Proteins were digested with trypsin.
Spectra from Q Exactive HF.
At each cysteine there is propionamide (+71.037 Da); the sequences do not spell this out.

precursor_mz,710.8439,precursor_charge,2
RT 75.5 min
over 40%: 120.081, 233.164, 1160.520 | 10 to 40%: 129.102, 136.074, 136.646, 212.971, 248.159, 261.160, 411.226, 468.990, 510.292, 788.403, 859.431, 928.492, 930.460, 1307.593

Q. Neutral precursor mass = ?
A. 1419.673 Da, from (m/z − 1.00728) × 2.

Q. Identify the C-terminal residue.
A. Lysine, K.

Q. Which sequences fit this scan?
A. LFDDAAMFVYTK - confident, 99%

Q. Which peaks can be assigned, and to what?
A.
248.159 → y2
411.226 → y3
510.292 → y4
788.403 → y6
859.431 → y7
930.460 → y8
1160.520 → y10
1307.593 → y11
261.160 → b2
129.102 → y1-H2O
233.164 → a2
120.081 → F immonium
136.074 → Y immonium

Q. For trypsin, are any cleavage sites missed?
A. Missed cleavages: none.

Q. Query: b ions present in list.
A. b2.

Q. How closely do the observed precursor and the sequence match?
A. Theory gives m/z 710.8445; the error is then -0.8 ppm.